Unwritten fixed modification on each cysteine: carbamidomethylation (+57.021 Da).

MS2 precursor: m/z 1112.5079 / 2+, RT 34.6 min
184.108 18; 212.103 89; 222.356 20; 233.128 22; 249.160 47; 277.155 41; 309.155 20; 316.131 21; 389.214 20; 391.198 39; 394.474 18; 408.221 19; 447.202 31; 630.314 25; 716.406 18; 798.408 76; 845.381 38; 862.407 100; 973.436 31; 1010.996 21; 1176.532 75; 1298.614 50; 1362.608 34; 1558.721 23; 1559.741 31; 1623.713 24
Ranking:
- IYNPNPYWGEQPAM[Oxidation]SANQK (prob. 90%)
Calculated monoisotopic mass: 2223.0055 Da
Intensity explained: 79%
Bonds covered: 6 of 18
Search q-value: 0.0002
From protein: Outer membrane protein beta-barrel domain-containing protein (Fjoh_2498, A5FGZ4)
Residues: 166-184
Taxon: Flavobacterium johnsoniae
Identified fragments: y3 = 389.214, y11 = 1176.532, b2 = 277.155, b3 = 391.198, b7 = 862.407, b11 = 1362.608, y8-64 = 798.408, y9-17 = 973.436, y12-64 = 1298.614, y14-64 = 1558.721, b7-17 = 845.381, a2 = 249.160, internal NP-28 = 184.108, internal NP = 212.103, internal PNP = 309.155, internal PAM[Oxidation] = 316.131, internal PYW = 447.202

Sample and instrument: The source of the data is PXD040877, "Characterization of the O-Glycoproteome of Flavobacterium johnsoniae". The sample derives from Flavobacterium johnsoniae UW101. Digestion protease: trypsin. For these measurements the instrument was Orbitrap Fusion Lumos.